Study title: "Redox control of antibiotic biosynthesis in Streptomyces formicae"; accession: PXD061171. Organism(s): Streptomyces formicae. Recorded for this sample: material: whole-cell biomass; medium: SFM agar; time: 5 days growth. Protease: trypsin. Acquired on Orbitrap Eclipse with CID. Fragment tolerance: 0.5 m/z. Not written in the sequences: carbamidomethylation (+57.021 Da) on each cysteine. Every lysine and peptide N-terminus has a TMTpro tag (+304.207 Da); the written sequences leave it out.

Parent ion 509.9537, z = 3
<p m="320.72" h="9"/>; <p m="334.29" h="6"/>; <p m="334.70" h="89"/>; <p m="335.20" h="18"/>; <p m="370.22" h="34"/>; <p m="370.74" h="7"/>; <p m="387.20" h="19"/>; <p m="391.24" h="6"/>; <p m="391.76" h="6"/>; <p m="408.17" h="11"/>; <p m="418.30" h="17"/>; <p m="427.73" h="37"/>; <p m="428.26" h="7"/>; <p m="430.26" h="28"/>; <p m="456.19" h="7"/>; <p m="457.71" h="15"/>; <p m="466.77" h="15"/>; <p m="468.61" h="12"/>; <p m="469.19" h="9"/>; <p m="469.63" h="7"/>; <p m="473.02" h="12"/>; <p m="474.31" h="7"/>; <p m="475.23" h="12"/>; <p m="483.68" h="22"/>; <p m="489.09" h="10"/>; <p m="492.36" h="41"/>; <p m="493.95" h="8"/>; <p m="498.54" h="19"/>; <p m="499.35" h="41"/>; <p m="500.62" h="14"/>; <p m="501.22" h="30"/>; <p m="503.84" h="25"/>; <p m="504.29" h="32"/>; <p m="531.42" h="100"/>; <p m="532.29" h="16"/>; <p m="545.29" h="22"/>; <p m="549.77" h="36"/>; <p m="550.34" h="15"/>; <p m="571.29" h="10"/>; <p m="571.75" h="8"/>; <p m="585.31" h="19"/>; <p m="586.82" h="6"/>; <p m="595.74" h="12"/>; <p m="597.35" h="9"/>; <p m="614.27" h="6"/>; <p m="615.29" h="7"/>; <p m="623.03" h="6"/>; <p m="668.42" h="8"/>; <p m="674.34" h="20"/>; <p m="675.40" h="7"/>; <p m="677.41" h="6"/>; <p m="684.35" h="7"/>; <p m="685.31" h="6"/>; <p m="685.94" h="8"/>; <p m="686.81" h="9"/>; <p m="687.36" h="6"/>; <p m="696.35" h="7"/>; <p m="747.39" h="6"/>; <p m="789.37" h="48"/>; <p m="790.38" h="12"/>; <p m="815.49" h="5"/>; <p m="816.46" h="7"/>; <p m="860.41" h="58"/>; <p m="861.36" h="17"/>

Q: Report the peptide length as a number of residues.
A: Peptide length = 11 residues.

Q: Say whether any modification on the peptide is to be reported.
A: Modifications to report: none.

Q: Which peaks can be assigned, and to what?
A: 430.26 (y4+), 545.29 (y5+), 674.34 (y6+), 789.37 (y7+), 860.41 (y8+), 499.35 (y9++), 418.30 (b1+), 531.42 (b2+), 668.42 (b3+), 334.70 (b3++), 370.22 (b4++), 427.73 (b5++), 492.36 (b6++), 549.77 (b7++), 585.31 (b8++), 677.41 (b10++), 504.29 (precursor-H2O+++), 532.29 (b2+ M+1), 675.40 (y6+ M+1), 790.38 (y7+ M+1), 861.36 (y8+ M+1)

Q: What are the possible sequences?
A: LLHADEDAIAR (prob. 0.99)

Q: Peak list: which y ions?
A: y4, y5, y6, y7, y8 and y9.

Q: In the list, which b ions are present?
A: b1, b2, b3, b4, b5, b6, b7, b8 and b10.